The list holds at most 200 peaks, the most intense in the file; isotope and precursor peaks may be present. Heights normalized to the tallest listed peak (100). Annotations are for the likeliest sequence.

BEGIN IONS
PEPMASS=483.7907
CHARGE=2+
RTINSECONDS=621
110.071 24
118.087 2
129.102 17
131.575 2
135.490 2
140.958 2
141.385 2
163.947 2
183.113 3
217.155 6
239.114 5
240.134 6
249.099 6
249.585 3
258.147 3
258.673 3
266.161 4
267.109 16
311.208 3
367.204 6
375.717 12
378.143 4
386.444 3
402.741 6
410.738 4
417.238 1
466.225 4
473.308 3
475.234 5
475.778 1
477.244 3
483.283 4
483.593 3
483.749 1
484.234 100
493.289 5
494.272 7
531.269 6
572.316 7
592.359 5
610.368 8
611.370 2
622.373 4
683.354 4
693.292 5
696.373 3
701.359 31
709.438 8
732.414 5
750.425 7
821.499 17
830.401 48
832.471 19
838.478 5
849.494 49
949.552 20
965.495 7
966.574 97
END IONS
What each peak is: 110.071: imm. H; 118.087: y1; 217.155: y2; 240.134: b2-H2O; 258.147: b2; 367.204: b6-NH3(2+); 375.717: b6(2+); 410.738: y7-H2O(2+); 473.308: y4; 477.244: b4-NH3; 493.289: int. VHKQ; 494.272: b4; 610.368: y5; 611.370: y5 13C; 622.373: b5; 709.438: y6; 732.414: b6-H2O; 750.425: b6; 821.499: a7; 832.471: b7-NH3; 838.478: y7; 849.494: b7; 966.574: precursor
Suggested sequence: KEVHKQVV
Assignment confidence: 99%
Modified residues: none
Calculated mass: 965.5658 Da
Explained intensity: 47%
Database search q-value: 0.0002
Residues the ladder does not order: none

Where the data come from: The sample was taken from Homo sapiens. Conditions of this sample: material: primary tumor tissue (large intestine); clinical group: colorectal adenocarcinoma; extract: HLA class I peptides (W6/32 immunoprecipitation). No digest: the peptides were measured without adding a protease. The mass spectrometer was Orbitrap Ascend.